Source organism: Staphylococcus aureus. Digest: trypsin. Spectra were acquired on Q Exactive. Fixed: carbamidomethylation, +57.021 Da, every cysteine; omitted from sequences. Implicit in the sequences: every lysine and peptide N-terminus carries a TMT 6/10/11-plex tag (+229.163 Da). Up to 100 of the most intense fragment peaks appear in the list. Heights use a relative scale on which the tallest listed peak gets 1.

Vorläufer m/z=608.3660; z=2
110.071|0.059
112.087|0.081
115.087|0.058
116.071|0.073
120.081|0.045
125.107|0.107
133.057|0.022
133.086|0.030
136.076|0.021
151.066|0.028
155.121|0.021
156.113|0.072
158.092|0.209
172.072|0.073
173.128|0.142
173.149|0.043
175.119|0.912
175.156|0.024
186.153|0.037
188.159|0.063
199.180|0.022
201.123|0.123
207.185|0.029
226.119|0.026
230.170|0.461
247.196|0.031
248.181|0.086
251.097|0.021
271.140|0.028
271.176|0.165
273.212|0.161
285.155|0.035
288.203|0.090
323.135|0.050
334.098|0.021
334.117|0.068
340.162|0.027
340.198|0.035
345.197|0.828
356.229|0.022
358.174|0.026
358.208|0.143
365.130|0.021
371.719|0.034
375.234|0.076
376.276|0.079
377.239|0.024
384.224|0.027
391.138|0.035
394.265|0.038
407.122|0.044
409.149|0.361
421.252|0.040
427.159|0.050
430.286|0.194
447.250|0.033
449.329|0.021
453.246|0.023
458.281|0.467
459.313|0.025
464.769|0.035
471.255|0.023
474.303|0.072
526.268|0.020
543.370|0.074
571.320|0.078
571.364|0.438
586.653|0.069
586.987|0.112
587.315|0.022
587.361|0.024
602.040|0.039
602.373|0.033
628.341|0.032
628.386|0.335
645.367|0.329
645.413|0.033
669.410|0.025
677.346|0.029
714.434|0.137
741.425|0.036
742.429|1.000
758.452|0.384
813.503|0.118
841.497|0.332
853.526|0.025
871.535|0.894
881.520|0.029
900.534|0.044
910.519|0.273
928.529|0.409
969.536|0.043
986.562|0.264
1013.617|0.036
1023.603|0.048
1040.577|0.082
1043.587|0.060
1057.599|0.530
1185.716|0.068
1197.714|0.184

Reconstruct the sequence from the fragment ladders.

The neutral mass is 1214.717 Da for the 2+ precursor at m/z 608.3660.

y series (read from the C-terminus; start 19.018, water plus a proton):
y1 175.119: +156.101 = R
y2 288.203: +113.084 = L/I
y3 375.234: +87.031 = S
y4 474.303: +99.069 = V
y6 645.367: +171.064 = a gap (could be G + N, in either order)
y7 758.452: +113.085 = L/I
y8 871.535: +113.083 = L/I
The whole peptide (MH+) lies 344.19 above the last y ion, matching D with the terminal +229.16

In the b series, reading runs from the N-terminus and begins at a proton (1.007):
b1 345.197: +344.190 = D with the terminal +229.16
b2 458.281: +113.084 = L/I
b3 571.364: +113.083 = L/I
b4 628.386: +57.022 = G
b5 742.429: +114.043 = N
b6 841.497: +99.068 = V
b7 928.529: +87.032 = S
The last b ion falls 269.19 short of MH+ minus water, which corresponds to a gap (could be L/I + R, in either order)

Sequence matched: DIIGNVSLR (theoretical mass 1214.719 Da). Note that the steps do not separate L from I.

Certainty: 0.99
Annotated peaks: y1 at 175.12, y2 at 288.20, y3 at 375.23, y4 at 474.30, y6 at 645.37, y7 at 758.45, y8 at 871.54, b1 at 345.20, b2 at 458.28, b3 at 571.36, b4 at 628.39, b5 at 742.43, b6 at 841.50, b7 at 928.53, y1-NH3 at 158.09, y2-NH3 at 271.18, y3-NH3 at 358.21, y5-NH3 at 571.32, y6-NH3 at 628.34, y7-NH3 at 741.43, y8-H2O at 853.53, b7-H2O at 910.52, b8-H2O at 1023.60, a2 at 430.29, a3 at 543.37, a5 at 714.43, a6 at 813.50, a7 at 900.53, int. GN at 172.07, int. SL-CO at 173.13, int. SL at 201.12, int. GNV at 271.14, int. IGN at 285.16, int. GNVS at 358.17, int. IGNV at 384.22, imm. R-NH3 at 112.09, whole tag at 230.17